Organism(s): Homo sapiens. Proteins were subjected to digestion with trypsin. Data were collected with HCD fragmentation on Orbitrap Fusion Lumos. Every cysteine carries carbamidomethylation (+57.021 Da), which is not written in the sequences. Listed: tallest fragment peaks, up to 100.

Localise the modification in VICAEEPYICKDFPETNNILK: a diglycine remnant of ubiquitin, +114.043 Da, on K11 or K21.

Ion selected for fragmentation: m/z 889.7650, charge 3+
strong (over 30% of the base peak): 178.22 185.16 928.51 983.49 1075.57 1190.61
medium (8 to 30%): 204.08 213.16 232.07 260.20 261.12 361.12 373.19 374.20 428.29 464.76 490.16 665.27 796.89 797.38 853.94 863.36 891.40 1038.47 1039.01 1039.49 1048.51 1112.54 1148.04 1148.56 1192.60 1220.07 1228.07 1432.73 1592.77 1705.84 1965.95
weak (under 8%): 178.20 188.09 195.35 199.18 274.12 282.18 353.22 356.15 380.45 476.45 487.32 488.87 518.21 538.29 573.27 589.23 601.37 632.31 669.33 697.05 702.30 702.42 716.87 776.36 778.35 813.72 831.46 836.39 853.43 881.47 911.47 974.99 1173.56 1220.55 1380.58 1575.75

What is seen for y8 at 928.51, y9 at 1075.57 and y10 at 1190.61 fits K11 and does not fit K21. Site: K11. Peptide: VICAEEPYICK(+114.04)DFPETNNILK.

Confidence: 99%
Assigned peaks: 260.20 [y2], 487.32 [y4], 601.37 [y5], 702.42 [y6], 831.46 [y7], 928.51 [y8], 464.76 [y8^2], 1075.57 [y9], 538.29 [y9^2], 1190.61 [y10], 1432.73 [y11], 716.87 [y11^2], 1592.77 [y12], 796.89 [y12^2], 1705.84 [y13], 853.43 [y13^2], 1965.95 [y15], 983.49 [y15^2], 1112.54 [y17^2], 1148.04 [y18^2], 1228.07 [y19^2], 213.16 [b2], 373.19 [b3], 573.27 [b5], 702.30 [b6], 911.47 [y8-NH3], 1173.56 [y10-NH3], 1575.75 [y12-NH3], 974.99 [y15-NH3^2], 1039.01 [y16-H2O^2], 1039.49 [y16-NH3^2], 185.16 [a2], 204.08 [int CA-CO], 232.07 [int CA], 261.12 [int PY], 274.12 [int IC], 356.15 [int EEP], 361.12 [int CAE], 490.16 [int CAEE], 665.27 [int CK(+114.04)DF], 891.40 [int PYICK(+114.04)D]